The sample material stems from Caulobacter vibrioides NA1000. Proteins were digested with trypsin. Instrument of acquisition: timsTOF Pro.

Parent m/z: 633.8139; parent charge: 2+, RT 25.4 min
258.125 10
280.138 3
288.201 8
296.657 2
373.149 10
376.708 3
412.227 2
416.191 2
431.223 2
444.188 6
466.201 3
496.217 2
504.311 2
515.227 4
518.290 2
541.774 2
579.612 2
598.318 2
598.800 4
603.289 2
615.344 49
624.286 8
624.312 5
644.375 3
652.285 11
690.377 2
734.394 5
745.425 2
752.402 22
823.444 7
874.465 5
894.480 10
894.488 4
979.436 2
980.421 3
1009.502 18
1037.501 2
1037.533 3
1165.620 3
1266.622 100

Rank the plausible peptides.
AWDAAHPTEIR, probability 99%

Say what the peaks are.
288.201 is y2 | 518.290 is y4 | 615.344 is y5 | 752.402 is y6 | 376.708 is y6 2+ | 823.444 is y7 | 412.227 is y7 2+ | 894.480 is y8 | 1009.502 is y9 | 258.125 is b2 | 373.149 is b3 | 444.188 is b4 | 515.227 is b5 | 652.285 is b6 | 979.436 is b9 | 598.318 is y5-NH3 | 734.394 is y6-H2O | 416.191 is a4 | 624.286 is a6 | 1266.622 is prec

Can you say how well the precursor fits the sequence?
Theory gives m/z 633.8149; the error is then -1.6 ppm.

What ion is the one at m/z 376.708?
The peak at m/z 376.708 comes from y6 2+, that is, the last 6 residues (HPTEIR), charge 2+.

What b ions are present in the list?
b2, b3, b4, b5, b6 and b9.